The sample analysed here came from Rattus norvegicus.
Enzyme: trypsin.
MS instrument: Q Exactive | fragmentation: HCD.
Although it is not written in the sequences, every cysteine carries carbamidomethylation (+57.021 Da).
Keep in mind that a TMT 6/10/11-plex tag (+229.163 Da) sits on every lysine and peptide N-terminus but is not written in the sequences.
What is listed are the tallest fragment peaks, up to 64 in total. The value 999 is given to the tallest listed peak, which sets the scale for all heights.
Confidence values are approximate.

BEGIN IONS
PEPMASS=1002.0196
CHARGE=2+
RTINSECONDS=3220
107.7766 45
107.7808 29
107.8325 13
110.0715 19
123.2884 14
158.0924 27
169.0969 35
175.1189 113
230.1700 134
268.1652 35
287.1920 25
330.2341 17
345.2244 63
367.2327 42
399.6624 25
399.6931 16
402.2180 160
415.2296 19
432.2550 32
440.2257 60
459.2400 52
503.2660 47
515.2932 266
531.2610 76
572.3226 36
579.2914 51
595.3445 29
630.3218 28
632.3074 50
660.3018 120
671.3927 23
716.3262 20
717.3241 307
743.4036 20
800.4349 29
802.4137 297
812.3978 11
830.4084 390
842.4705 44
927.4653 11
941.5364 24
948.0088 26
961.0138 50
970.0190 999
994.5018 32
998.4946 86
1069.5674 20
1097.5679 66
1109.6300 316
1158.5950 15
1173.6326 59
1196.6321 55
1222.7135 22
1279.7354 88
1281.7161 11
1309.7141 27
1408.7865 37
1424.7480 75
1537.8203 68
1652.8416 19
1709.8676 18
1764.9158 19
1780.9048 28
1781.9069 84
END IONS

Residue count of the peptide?
17 residues long.

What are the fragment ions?
175.1189: y(1) +R, 345.2244: y(3) +GL, 432.2550: y(4) +S, 579.2914: y(5) +M[+15.9949], 503.2660: y(9)++, 1173.6326: y(11) +PA, 287.1920: b(1) +G, 402.2180: b(2) +D, 531.2610: b(3) +E, 660.3018: b(4) +E, 717.3241: b(5) +G, 830.4084: b(6) +I, 927.4653: b(7) +P, 998.4946: b(8) +A, 1097.5679: b(9) +V, 1196.6321: b(10) +V, 1309.7141: b(11) +I, 1424.7480: b(12) +D, 158.0924: y(1)-NH3, 415.2296: y(4)-NH3, 515.2932: y(5)-CH4SO, 630.3218: y(6)-CH4SO, 743.4036: y(7)-CH4SO, 842.4705: y(8)-CH4SO, 941.5364: y(9)-CH4SO, 1109.6300: y(11)-CH4SO, 1222.7135: y(12)-CH4SO, 1279.7354: y(13)-CH4SO, 1408.7865: y(14)-CH4SO, 1537.8203: y(15)-CH4SO, 1652.8416: y(16)-CH4SO, 812.3978: b(6)-H2O, 1764.9158: b(16)-CH4SO, 632.3074: a(4), 802.4137: a(6), 1069.5674: a(9), 1281.7161: a(11), 970.0190: p-CH4SO++, 268.1652: internal GIP, 367.2327: internal PAVV, 595.3445: internal PAVVID, 230.1700: tag ion

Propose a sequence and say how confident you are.
GDEEGIPAVVIDM[+15.9949]SGLR
Confidence: 99%

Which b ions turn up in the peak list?
b1, b2, b3, b4, b5, b6, b7, b8, b9, b10, b11 and b12.

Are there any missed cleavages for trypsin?
No site was missed.